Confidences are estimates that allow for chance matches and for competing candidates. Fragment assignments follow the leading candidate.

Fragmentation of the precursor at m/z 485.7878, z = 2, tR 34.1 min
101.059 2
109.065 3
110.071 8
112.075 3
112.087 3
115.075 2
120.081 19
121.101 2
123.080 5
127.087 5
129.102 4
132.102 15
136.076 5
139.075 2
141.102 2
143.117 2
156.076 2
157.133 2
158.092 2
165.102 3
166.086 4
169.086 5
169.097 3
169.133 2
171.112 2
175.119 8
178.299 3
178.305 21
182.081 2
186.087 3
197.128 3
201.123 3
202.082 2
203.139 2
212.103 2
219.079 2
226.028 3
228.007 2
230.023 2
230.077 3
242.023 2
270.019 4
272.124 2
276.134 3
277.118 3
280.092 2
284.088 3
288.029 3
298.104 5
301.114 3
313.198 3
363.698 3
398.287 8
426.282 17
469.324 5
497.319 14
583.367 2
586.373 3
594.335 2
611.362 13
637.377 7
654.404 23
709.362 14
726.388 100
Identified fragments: 132.102 y1, 313.198 b3, 426.282 b4, 497.319 b5, 611.362 b6, 726.388 b7, 363.698 b7++, 594.335 b6-NH3, 709.362 b7-NH3, 398.287 a4, 469.324 a5, 583.367 a6, 143.117 int(GI-CO), 158.092 int(AN-CO), 171.112 int(GI), 186.087 int(AN), 202.082 int(ND-CO), 230.077 int(ND), 301.114 int(AND), 112.087 immonium R-NH3
Peptide: RVGIANDIL
Est. probability: 0.99
Modifications: none | Chemical formula: C42H75N13O13 | Calculated monoisotopic mass: 969.5607 Da | Precursor error: +0.3 ppm | Matched intensity: 52% | Cleavages seen: 6 of 8 | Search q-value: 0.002 | Organism: Scylla paramamosain | Neutral mass: 969.561 Da | Residues whose order the peaks leave open: R1-G3

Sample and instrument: Organism of origin: Scylla paramamosain. The protease used was trypsin. The measurements used Orbitrap Fusion Lumos as the mass spectrometer and HCD for fragmentation.